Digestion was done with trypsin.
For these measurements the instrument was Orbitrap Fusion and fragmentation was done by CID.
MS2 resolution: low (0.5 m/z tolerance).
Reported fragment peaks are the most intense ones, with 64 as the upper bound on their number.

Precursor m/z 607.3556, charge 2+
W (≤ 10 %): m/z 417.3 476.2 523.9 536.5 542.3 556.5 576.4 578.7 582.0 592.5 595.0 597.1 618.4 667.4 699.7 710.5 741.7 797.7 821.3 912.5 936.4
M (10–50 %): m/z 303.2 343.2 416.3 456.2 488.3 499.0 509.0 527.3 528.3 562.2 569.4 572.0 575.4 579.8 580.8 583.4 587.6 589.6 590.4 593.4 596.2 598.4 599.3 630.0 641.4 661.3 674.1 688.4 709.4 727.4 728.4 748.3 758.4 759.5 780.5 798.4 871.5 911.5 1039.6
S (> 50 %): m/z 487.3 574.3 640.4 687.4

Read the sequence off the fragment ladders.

Precursor neutral mass is 1212.697 Da (m/z 607.3556, charge state 2+).

y ladder, read from the C-terminal end, beginning with water plus a proton (19.018):
y2 303.2: +284.2 = a gap consistent with F + H, or H + M(+15.99), or K/Q + R
y3 416.3: +113.1 = L/I
y4 487.3: +71.0 = A
y5 574.3: +87.0 = S
y6 687.4: +113.1 = L/I
y7 758.4: +71.0 = A
y8 871.5: +113.1 = L/I
Step from the final y ion to the whole peptide (MH+): 342.2 = a gap consistent with R + W

b fragments, read from the N-terminus, starting with one proton (1.007):
b? 343.2: +342.2 = a gap consistent with R + W
b? 456.2: +113.0 = L/I
b? 527.3: +71.1 = A
b? 640.4: +113.1 = L/I
b? 727.4: +87.0 = S
b? 798.4: +71.0 = A
b? 911.5: +113.1 = L/I
b? 1039.6: +128.1 = K/Q
The whole peptide (MH+ - H2O) lies 156.1 above the last b ion, matching R

Putting the steps together: [gap 342.2]LALSAL(K/Q)R. This is not a full sequence. I and L are not distinguished.

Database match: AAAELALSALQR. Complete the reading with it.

342.2: AAAE, 342.154 by calculation
The whole peptide comes to 1212.683 Da, against 1212.697 measured.

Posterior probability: 0.99
Assignments: 574.3 y5, 487.3 y4, 687.4 y6, 640.4 b7, 527.3 b6, 758.4 y7, 598.4 precursor-H2O^2+, 416.3 y3, 727.4 b8, 303.2 y2, 528.3 b6 13C, 456.2 b5, 911.5 b10, 780.5 b9-H2O, 798.4 b9, 575.4 y5 13C, 688.4 y6 13C, 759.5 y7 13C, 641.4 b7 13C, 709.4 b8-H2O, 488.3 y4 13C, 572.0 y11^2+, 871.5 y8, 343.2 b4, 1039.6 b11, 728.4 b8 13C, 536.5 y10^2+, 710.5 b8-H2O 13C, 417.3 y3 13C, 912.5 b10 13C, 556.5 y5-H2O